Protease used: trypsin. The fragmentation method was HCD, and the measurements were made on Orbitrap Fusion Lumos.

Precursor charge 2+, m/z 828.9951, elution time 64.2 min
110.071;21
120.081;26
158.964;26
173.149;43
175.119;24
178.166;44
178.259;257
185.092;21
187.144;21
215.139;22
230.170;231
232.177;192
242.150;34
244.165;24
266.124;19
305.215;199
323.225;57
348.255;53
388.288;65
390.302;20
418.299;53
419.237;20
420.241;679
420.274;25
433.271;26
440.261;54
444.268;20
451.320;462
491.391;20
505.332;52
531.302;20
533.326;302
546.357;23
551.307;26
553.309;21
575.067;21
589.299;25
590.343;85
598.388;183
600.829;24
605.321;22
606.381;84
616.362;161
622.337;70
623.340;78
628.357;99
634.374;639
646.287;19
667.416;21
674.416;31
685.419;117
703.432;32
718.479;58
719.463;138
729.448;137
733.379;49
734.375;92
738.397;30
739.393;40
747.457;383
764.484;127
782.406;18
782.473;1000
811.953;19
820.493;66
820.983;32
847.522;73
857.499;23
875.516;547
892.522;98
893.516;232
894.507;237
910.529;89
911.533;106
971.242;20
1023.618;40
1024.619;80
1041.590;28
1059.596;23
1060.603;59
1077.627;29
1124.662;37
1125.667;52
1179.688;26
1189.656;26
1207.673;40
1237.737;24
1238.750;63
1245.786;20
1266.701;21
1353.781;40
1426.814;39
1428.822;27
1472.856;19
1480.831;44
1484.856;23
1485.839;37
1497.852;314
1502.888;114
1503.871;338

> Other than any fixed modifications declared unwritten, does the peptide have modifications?
Yes. Present: a TMTpro tag on the N-terminus and a TMTpro tag on K9.

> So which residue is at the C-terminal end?
It is lysine (K).

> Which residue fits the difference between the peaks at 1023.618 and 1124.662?
The gap equals 101.044 and corresponds to threonine (T), which has a residue mass of 101.048.

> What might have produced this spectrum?
[+304.2071]-DLTIQPSFK[+304.2071]
Probability correct: 0.99
Close rivals: none close

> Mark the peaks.
| m/z | ion |
|---|---|
| 120.08 | imm. F |
| 185.09 | internal PS |
| 187.14 | internal LT-CO |
| 215.14 | internal LT |
| 242.15 | internal IQ |
| 305.22 | cleaved tag |
| 420.24 | b1 |
| 451.32 | y1 |
| 505.33 | a2 |
| 533.33 | b2 |
| 598.39 | y2 |
| 606.38 | a3 |
| 616.36 | b3-H2O |
| 634.37 | b3 |
| 667.42 | y3-H2O |
| 685.42 | y3 |
| 719.46 | a4 |
| 729.45 | b4-H2O |
| 747.46 | b4 |
| 782.47 | y4 |
| 847.52 | a5 |
| 857.50 | b5-H2O |
| 875.52 | b5 |
| 892.52 | y5-H2O |
| 910.53 | y5 |
| 1023.62 | y6 |
| 1041.59 | b7-H2O |
| 1059.60 | b7 |
| 1124.66 | y7 |
| 1237.74 | y8 |

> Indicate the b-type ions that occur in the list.
b1, b2, b3, b4, b5 and b7.

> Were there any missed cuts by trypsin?
No site was missed.